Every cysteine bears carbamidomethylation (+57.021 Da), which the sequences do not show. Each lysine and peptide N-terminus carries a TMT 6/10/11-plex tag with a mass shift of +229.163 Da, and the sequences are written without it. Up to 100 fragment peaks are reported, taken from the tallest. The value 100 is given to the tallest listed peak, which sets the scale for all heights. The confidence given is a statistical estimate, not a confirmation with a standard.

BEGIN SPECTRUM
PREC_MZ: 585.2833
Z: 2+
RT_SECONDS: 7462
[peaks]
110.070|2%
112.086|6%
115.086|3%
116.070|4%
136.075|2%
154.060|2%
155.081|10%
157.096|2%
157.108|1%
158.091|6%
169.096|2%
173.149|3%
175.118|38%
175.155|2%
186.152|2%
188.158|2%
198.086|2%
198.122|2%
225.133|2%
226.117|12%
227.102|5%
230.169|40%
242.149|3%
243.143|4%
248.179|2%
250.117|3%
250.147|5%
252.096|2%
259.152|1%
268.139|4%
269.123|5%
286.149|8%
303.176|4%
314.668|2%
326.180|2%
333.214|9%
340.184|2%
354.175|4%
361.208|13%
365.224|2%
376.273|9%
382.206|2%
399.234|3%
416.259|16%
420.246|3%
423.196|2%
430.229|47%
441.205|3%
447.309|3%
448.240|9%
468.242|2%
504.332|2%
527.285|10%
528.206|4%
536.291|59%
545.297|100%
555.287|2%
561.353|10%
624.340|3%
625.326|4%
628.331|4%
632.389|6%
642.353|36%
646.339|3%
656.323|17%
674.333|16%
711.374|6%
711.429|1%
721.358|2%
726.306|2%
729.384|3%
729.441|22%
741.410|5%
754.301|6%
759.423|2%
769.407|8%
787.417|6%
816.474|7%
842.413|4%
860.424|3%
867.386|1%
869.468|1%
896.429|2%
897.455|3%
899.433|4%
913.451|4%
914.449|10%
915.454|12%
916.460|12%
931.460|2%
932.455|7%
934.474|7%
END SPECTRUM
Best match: MS(+79.97)PELQR, 99%
PTMs: phosphorylation on S2 | Calculated monoisotopic mass: 1168.5515 Da | Mass error: +0.5 ppm | Intensity explained: 62% | Cleavages seen: 6 of 6 | Protein's organism: Chlamydomonas reinhardtii | Observed mass: 1168.552 Da | Order taken from the database: none
Interpreted peaks: 175.118 is y1; 303.176 is y2; 416.259 is y3; 545.297 is y4; 642.353 is y5; 361.208 is b1; 528.206 is b2; 754.301 is b4; 867.386 is b5; 157.108 is y1-H2O; 158.091 is y1-NH3; 286.149 is y2-NH3; 399.234 is y3-NH3; 624.340 is y5-H2O; 625.326 is y5-NH3; 711.374 is y6-H3PO4; 430.229 is b2-H3PO4; 527.285 is b3-H3PO4; 656.323 is b4-H3PO4; 769.407 is b5-H3PO4; 333.214 is a1; 726.306 is a4; 536.291 is prec-H3PO4++; 227.102 is internal PE; 242.149 is internal LQ; 340.184 is internal PEL; 468.242 is internal PELQ; 112.086 is R-NH3 immonium; 230.169 is tag ion

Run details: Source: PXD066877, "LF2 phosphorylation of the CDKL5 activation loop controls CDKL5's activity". Sample: Chlamydomonas reinhardtii. The sample: method: TMT 6-plex, Q Exactive Plus. The peptides result from digestion with trypsin. Fragmentation: HCD.